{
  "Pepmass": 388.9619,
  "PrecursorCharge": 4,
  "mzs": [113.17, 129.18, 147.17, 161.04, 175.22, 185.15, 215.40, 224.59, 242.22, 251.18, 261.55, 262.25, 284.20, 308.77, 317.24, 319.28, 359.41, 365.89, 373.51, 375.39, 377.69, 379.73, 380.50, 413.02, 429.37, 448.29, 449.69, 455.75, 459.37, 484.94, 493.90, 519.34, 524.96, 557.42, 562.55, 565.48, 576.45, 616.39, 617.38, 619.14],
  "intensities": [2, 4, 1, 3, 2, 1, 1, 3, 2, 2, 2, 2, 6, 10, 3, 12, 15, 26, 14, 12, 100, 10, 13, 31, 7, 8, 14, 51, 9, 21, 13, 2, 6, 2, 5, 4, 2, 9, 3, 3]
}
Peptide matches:
- [+57.0215]-MKLHELKPAEGSR - 0.80
- MK[+57.0215]LHELKPAEGSR - 0.05
- anything else - 0.15
Protein match: Large ribosomal subunit protein uL15 (rplO, A6QJ73) | Organism: Staphylococcus aureus
Ions assigned for the first candidate: 319.28 y3+ | 448.29 y4+ | 519.34 y5+ | 616.39 y6+ | 308.77 y6++ | 429.37 y8++ | 493.90 y9++ | 562.55 y10++ | 375.39 y10+++ | 619.14 y11++ | 413.02 y11+++ | 455.75 y12+++ | 317.24 b2+ | 284.20 b4++ | 484.94 y9-H2O++ | 161.04 a1+ | 617.38 y6+ iso1

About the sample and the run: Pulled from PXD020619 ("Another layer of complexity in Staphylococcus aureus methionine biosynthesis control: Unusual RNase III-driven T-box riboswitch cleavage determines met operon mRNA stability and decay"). The biological material was derived from Staphylococcus aureus subsp. aureus str. Newman. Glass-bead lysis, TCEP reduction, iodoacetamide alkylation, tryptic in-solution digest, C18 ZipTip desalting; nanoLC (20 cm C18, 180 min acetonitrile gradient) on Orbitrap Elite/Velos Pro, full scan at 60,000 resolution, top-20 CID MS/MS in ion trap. Enzyme: trypsin. Fragment m/z values are accurate only to about 0.5.